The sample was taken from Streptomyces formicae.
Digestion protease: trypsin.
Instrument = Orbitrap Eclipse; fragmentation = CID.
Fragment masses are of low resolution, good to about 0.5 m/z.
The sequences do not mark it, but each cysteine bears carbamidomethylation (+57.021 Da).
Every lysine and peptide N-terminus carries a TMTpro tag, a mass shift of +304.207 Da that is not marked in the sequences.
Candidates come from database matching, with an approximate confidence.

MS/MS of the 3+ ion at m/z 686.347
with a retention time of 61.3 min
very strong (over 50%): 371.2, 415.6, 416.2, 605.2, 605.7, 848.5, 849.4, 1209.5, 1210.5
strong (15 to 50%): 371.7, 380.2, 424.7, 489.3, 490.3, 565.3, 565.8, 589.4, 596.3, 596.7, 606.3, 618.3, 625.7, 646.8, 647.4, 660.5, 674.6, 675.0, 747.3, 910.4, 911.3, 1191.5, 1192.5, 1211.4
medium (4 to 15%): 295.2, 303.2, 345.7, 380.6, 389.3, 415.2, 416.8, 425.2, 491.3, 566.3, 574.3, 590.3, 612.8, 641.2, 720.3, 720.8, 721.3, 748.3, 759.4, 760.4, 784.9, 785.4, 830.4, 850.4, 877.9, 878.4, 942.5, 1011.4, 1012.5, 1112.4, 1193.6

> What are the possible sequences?
  GAGVTSAPTTYEEWQR (99%)

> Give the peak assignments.
848.5: b7 or y15²⁺, 605.7: y9²⁺, 1209.5: y9, 490.3: b3, 589.4: b4, 1192.5: y9-NH3, 1191.5: y9-H2O, 910.4: y6, 747.3: y5, 489.3: y3, 618.3: y4, 596.3: y9-H2O²⁺, 759.4: b6-H2O, 641.2: y10²⁺, 574.3: b10²⁺, 590.3: b4 isotope, 491.3: b3 isotope, 877.9: b14²⁺, 720.8: b12²⁺, 303.2: y2, 785.4: b13²⁺, 1011.4: y7, 1193.6: y9-NH3 isotope, 748.3: y5 isotope, 760.4: b6-H2O isotope, 942.5: b15²⁺, 389.3: b6²⁺, 1112.4: y8

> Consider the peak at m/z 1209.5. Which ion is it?
Peak m/z 1209.5 -> y9: the last 9 residues (PTTYEEWQR), charge 1+.

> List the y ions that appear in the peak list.
y2, y3, y4, y5, y6, y7, y8, y9 and y10.

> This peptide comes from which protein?
Uncharacterized protein (KY5_6407c, A0A291QJ05), residues 100 to 115.

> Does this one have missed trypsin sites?
Count: 0.